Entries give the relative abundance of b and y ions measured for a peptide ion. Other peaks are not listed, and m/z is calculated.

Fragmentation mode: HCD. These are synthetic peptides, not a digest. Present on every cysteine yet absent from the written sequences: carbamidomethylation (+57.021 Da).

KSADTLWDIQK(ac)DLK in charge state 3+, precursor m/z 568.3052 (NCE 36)
mz: 147.113 intensity: 45 label: y1 / mz: 216.134 intensity: 13 label: b2 / mz: 260.197 intensity: 52 label: y2 / mz: 287.171 intensity: 6 label: b3
mz: 375.224 intensity: 27 label: y3 / mz: 402.198 intensity: 38 label: b4 / mz: 503.246 intensity: 45 label: b5 / mz: 545.329 intensity: 79 label: y4
mz: 616.330 intensity: 100 label: b6 / mz: 673.388 intensity: 80 label: y5 / mz: 786.472 intensity: 63 label: y6 / mz: 802.409 intensity: 14 label: b7
mz: 901.499 intensity: 97 label: y7 / mz: 917.436 intensity: 77 label: b8 / mz: 1030.520 intensity: 7 label: b9 / mz: 1087.578 intensity: 22 label: y8

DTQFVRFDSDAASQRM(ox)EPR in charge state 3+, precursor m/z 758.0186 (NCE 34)
mz: 175.119 intensity: 14 label: y1 / mz: 217.082 intensity: 4 label: b2 / mz: 272.172 intensity: 100 label: y2 / mz: 345.140 intensity: 6 label: b3
mz: 401.214 intensity: 2 label: y3 / mz: 492.209 intensity: 4 label: b4 / mz: 531.261 intensity: 14 label: y9^2 / mz: 548.250 intensity: 2 label: y4
mz: 591.277 intensity: 2 label: b5 / mz: 606.270 intensity: 1 label: b10^2 / mz: 632.291 intensity: 4 label: y11^2 / mz: 747.378 intensity: 2 label: b6
mz: 763.339 intensity: 2 label: y13^2 / mz: 862.903 intensity: 5 label: b15^2 / mz: 894.447 intensity: 2 label: b7 / mz: 1000.942 intensity: 5 label: b17^2
mz: 1009.474 intensity: 9 label: b8 / mz: 1096.506 intensity: 4 label: b9 / mz: 1211.533 intensity: 17 label: b10 / mz: 1282.570 intensity: 2 label: b11
mz: 1353.607 intensity: 1 label: b12

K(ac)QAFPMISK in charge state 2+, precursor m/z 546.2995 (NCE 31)
mz: 147.113 intensity: 27 label: y1 / mz: 234.145 intensity: 38 label: y2 / mz: 299.171 intensity: 48 label: b2 / mz: 347.229 intensity: 15 label: y3
mz: 370.208 intensity: 31 label: b3 / mz: 517.277 intensity: 14 label: b4 / mz: 575.322 intensity: 77 label: y5 / mz: 722.391 intensity: 34 label: y6
mz: 745.370 intensity: 8 label: b6 / mz: 793.428 intensity: 100 label: y7 / mz: 858.454 intensity: 3 label: b7 / mz: 921.486 intensity: 19 label: y8